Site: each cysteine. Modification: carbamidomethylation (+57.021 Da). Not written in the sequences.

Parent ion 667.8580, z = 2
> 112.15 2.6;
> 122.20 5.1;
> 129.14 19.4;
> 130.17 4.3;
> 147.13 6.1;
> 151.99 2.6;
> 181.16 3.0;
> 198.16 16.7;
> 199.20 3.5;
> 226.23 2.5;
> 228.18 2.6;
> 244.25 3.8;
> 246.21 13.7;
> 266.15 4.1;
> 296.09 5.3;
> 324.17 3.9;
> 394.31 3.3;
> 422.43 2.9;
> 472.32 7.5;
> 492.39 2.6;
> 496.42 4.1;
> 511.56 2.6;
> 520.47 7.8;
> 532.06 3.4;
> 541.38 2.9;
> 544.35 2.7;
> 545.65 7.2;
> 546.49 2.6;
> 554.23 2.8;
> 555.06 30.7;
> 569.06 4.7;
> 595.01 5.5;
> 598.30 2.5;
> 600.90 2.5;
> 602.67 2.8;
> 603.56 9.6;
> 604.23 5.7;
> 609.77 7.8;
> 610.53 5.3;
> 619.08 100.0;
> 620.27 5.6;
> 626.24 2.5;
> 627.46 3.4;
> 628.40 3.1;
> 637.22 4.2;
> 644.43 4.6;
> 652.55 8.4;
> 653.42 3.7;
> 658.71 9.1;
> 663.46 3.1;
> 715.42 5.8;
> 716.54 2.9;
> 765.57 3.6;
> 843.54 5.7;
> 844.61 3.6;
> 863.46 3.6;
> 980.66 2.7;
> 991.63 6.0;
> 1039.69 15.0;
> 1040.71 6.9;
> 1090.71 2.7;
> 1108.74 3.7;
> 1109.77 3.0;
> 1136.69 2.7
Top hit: KS(ph)PVKATAPEVK (99%)
Mods: phosphorylation on S2 | Calculated mass: 1333.7007 Da | Explained intensity: 66% | Cleavages seen: 7 of 11 | Protein's organism: Homo sapiens
Ions assigned:
> 112.15 2.6 ?;
> 122.20 5.1 ?;
> 129.14 19.4 y1-H2O+;
> 130.17 4.3 ?;
> 147.13 6.1 y1+;
> 151.99 2.6 ?;
> 181.16 3.0 ?;
> 198.16 16.7 b2-H3PO4+;
> 199.20 3.5 ?;
> 226.23 2.5 ?;
> 228.18 2.6 y2-H2O+;
> 244.25 3.8 ?;
> 246.21 13.7 y2+;
> 266.15 4.1 ?;
> 296.09 5.3 b2+;
> 324.17 3.9 ?;
> 394.31 3.3 b4-H3PO4+;
> 422.43 2.9 ?;
> 472.32 7.5 y4+;
> 492.39 2.6 b4+;
> 496.42 4.1 ?;
> 511.56 2.6 ?;
> 520.47 7.8 ?;
> 532.06 3.4 ?;
> 541.38 2.9 ?;
> 544.35 2.7 ?;
> 545.65 7.2 ?;
> 546.49 2.6 ?;
> 554.23 2.8 ?;
> 555.06 30.7 y11-H3PO4++;
> 569.06 4.7 ?;
> 595.01 5.5 ?;
> 598.30 2.5 ?;
> 600.90 2.5 ?;
> 602.67 2.8 ?;
> 603.56 9.6 y11++ or b5-NH3+;
> 604.23 5.7 ?;
> 609.77 7.8 ?;
> 610.53 5.3 ?;
> 619.08 100.0 precursor-H3PO4++;
> 620.27 5.6 ?;
> 626.24 2.5 ?;
> 627.46 3.4 ?;
> 628.40 3.1 ?;
> 637.22 4.2 ?;
> 644.43 4.6 y6+;
> 652.55 8.4 ?;
> 653.42 3.7 ?;
> 658.71 9.1 precursor-H2O++;
> 663.46 3.1 ?;
> 715.42 5.8 y7+;
> 716.54 2.9 y7+ isotope;
> 765.57 3.6 b8-H3PO4+;
> 843.54 5.7 y8+;
> 844.61 3.6 y8+ isotope;
> 863.46 3.6 b8+;
> 980.66 2.7 ?;
> 991.63 6.0 b10-H3PO4+;
> 1039.69 15.0 y10+;
> 1040.71 6.9 y10+ isotope;
> 1090.71 2.7 b11-H3PO4+;
> 1108.74 3.7 y11-H3PO4+;
> 1109.77 3.0 y11-H3PO4+ isotope;
> 1136.69 2.7 ?

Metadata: Taxonomy: Homo sapiens. Sample details: material: formalin-fixed paraffin-embedded brain tissue; clinical group: normal brain. Acquisition was done on Orbitrap Fusion Lumos. Fragment tolerance: 0.5 m/z.